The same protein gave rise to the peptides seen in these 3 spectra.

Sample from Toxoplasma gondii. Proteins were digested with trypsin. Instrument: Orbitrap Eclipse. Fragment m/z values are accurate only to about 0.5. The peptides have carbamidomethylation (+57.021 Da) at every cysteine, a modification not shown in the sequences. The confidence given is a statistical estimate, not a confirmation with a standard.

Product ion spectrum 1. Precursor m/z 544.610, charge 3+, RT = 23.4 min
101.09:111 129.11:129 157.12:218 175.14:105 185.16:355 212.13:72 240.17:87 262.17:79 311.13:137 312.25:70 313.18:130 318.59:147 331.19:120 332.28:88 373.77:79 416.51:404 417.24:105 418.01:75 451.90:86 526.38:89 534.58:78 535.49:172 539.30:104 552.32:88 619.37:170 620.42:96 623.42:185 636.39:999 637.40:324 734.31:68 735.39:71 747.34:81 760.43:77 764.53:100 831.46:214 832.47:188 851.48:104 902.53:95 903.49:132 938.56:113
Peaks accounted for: {"175.14": "y1+", "262.17": "y2+", "539.30": "y4+", "636.39": "y5+", "764.53": "y6+", "851.48": "y7+", "938.56": "y8+", "185.16": "b2+", "313.18": "b3+", "552.32": "b6+", "623.42": "b7+", "619.37": "y5-NH3+", "747.34": "y6-NH3+", "373.77": "y6-H2O++", "637.40": "y5+ M+1"}
Candidate: IAQAPAAASSQPNYSR - confident, 99%

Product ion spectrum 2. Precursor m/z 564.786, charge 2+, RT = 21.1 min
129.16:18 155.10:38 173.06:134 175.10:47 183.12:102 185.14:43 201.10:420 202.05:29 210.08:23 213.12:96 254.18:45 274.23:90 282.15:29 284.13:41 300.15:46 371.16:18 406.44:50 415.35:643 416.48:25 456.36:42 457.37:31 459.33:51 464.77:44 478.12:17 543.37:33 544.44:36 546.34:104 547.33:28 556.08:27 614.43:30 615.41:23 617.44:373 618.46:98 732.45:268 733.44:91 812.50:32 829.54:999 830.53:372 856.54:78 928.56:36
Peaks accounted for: {"175.10": "y1+", "274.23": "y2+", "459.33": "y4+", "546.34": "y5+", "617.44": "y6+", "732.45": "y7+", "829.54": "y8+", "415.35": "y8++", "928.56": "y9+", "464.77": "y9++", "201.10": "b2+", "300.15": "b3+", "371.16": "y3-NH3+", "812.50": "y8-NH3+", "183.12": "b2-H2O+", "282.15": "b3-H2O+", "173.06": "a2+", "547.33": "y5+ M+1", "618.46": "y6+ M+1", "733.44": "y7+ M+1", "830.53": "y8+ M+1"}
Candidate: EAVPDASANVR - confident, 99%

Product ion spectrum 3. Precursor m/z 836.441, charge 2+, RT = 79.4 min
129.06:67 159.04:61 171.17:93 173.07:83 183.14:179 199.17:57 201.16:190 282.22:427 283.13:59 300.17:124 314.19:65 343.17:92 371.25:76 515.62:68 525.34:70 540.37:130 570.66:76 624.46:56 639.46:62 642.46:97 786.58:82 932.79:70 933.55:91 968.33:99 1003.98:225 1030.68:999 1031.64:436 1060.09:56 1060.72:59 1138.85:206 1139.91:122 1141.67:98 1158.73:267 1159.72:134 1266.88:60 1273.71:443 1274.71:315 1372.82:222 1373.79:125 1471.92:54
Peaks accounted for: {"540.37": "y4+", "639.46": "y5+", "786.58": "y6+", "933.55": "y7+", "1030.68": "y8+", "1158.73": "y9+", "1273.71": "y10+", "1372.82": "y11+", "1471.92": "y12+", "201.16": "b2+", "300.17": "b3+", "642.46": "b6+", "1141.67": "y9-NH3+", "183.14": "b2-H2O+", "282.22": "b3-H2O+", "624.46": "b6-H2O+", "371.25": "a4+", "1031.64": "y8+ M+1", "1159.72": "y9+ M+1", "1274.71": "y10+ M+1", "1373.79": "y11+ M+1"}
Candidate: VTVVDQPFFVTTYR - confident, 99%

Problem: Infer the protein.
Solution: Alveolin domain containing intermediate filament IMC15 (ALV5, A0A125YIK3).

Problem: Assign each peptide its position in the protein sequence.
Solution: EAVPDASANVR (13-23), IAQAPAAASSQPNYSR (290-305), VTVVDQPFFVTTYR (523-536).

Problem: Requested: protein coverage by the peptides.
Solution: In residues: 41 of 692, or 6%.